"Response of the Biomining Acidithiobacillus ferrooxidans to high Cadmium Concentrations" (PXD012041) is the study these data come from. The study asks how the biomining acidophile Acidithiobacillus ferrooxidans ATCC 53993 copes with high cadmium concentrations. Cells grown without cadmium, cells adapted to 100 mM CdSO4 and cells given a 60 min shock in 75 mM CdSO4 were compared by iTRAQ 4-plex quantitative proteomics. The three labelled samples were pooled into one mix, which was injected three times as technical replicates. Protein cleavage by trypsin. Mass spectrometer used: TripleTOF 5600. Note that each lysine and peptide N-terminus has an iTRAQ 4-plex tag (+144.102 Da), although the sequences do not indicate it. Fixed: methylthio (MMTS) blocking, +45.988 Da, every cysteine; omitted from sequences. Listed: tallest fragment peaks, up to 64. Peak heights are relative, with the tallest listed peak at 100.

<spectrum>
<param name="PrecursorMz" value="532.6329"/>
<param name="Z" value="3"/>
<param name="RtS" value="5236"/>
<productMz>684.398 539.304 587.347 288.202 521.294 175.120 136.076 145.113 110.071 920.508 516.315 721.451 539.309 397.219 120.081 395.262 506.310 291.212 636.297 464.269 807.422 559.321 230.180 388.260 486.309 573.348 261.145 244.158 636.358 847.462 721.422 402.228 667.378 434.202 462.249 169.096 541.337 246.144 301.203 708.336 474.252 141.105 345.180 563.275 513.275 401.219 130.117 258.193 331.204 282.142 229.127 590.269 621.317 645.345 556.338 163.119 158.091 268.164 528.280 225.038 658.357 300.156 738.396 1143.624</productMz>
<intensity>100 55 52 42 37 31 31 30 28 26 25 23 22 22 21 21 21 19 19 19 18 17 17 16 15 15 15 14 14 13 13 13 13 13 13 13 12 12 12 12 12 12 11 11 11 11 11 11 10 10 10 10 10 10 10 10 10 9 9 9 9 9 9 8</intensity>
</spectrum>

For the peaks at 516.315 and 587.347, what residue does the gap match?
The peaks are 71.032 apart, matching alanine (A) with residue mass 71.037.

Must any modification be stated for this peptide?
Modifications to report: none.

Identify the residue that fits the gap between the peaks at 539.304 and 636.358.
Taking the difference yields 97.054, in agreement with proline (P), residue mass 97.053.

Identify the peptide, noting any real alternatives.
IHSGPLYPAVELR
Confidence: firm

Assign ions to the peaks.
y6+ = 684.398; b4+ = 539.304; y5+ = 587.347; y2+ = 288.202; b4-H2O+ = 521.294; y1+ = 175.120; Y immonium = 136.076; H immonium = 110.071; y4+ = 516.315; b3-H2O+ = 464.269; b5+ = 636.358; y7+ = 847.462; y6-NH3+ = 667.378; PA internal = 169.096; b1+ = 258.193; AVE-H2O internal = 282.142; y1-NH3+ = 158.091; GPL internal = 268.164; AVE internal = 300.156

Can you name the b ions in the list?
b1, b4 and b5.